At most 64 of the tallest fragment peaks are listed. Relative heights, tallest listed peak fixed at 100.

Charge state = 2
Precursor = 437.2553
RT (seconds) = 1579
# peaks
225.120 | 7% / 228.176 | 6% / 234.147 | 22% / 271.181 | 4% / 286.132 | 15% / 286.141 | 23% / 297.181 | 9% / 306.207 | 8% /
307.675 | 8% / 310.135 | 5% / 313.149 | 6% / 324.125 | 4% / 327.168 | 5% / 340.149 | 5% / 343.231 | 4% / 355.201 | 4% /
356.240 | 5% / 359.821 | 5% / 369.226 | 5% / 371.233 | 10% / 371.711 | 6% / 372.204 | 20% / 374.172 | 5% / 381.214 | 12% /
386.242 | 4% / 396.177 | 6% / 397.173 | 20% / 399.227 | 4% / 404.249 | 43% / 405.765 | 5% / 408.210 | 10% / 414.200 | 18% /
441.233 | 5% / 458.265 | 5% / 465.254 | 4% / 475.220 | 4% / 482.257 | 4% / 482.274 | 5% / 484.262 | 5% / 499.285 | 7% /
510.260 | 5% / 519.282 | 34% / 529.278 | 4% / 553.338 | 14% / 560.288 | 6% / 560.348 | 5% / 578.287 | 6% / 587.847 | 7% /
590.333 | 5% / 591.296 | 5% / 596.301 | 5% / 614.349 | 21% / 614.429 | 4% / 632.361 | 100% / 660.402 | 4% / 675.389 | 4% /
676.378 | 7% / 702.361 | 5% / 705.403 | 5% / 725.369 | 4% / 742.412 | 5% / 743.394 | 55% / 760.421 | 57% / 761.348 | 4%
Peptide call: LQLDGLSK - 0.99
Molecular formula: C38H68N10O13; Theoretical neutral mass: 872.4967 Da; Precursor mass error: -0.8 ppm; Explained intensity: 60%; Backbone bonds with an ion: 5 of 7; Species: Brucella abortus; Measured neutral mass: 872.496 Da
Ion assignments: [(225.120, "b(2)-NH3+"), (234.147, "y(2)+"), (286.141, "LDG internal"), (307.675, "y(6)-H2O++"), (371.711, "y(7)-H2O++"), (372.204, "y(7)-NH3++"), (386.242, "y(4)-H2O+"), (399.227, "LDGL internal"), (404.249, "y(4)+"), (414.200, "QLDG internal"), (510.260, "b(5)-NH3+"), (519.282, "y(5)+"), (614.349, "y(6)-H2O+"), (632.361, "y(6)+"), (742.412, "y(7)-H2O+"), (743.394, "y(7)-NH3+"), (760.421, "y(7)+")]

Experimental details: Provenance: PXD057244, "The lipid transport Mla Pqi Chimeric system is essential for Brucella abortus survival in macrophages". Source organism: Brucella abortus. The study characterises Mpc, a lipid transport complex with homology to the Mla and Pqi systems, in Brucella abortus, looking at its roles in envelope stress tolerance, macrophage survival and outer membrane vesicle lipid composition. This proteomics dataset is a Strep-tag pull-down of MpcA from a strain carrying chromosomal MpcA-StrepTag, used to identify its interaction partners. The peptides result from digestion with trypsin. Data were collected on timsTOF Pro.